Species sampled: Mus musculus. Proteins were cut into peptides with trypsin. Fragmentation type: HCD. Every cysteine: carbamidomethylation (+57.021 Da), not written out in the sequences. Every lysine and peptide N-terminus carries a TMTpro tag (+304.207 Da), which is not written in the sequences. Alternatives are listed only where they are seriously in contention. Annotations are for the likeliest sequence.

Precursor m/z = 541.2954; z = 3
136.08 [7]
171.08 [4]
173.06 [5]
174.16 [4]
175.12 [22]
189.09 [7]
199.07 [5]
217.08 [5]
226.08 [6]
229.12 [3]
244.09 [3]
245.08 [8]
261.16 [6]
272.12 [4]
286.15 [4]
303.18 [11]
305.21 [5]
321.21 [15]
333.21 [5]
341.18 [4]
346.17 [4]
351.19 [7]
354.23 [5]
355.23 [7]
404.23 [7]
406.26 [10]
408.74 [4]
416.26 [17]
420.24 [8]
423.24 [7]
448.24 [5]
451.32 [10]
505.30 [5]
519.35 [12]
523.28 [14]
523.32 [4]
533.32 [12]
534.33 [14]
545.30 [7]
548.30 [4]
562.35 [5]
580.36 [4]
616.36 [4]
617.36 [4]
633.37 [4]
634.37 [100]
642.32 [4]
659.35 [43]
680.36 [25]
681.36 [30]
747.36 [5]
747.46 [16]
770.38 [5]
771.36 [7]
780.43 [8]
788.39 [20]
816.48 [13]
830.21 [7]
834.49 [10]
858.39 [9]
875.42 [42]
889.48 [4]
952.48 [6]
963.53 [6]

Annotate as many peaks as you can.
634.37 is b(3) | 659.35 is y(5) | 875.42 is y(7) | 175.12 is y(1) | 788.39 is y(6) | 416.26 is y(3) | 747.46 is b(4) | 816.48 is b(5)-18 | 519.35 is b(2) | 303.18 is y(2) | 834.49 is b(5) | 406.26 is b(1) | 858.39 is y(7)-17 | 771.36 is y(6)-17 | 545.30 is y(4) | 189.09 is int SE-28 | 963.53 is b(6) | 226.08 is int EN-18 | 770.38 is y(6)-18 | 217.08 is int SE | 305.21 is tag ion | 199.07 is int SE-18 | 286.15 is y(2)-17 | 616.36 is b(3)-18 | 642.32 is y(5)-17 | 229.12 is int LD | 244.09 is int EN

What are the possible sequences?
TLDISENEIQR (firm)

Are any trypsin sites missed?
Missed sites: 0.

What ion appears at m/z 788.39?
At m/z 788.39: y(6), corresponding to the last 6 residues (ENEIQR), charge 1+.

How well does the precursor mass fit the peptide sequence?
By calculation the m/z is 541.2954, which means an error of 0.0 ppm.

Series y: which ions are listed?
y1, y2, y3, y4, y5, y6 and y7.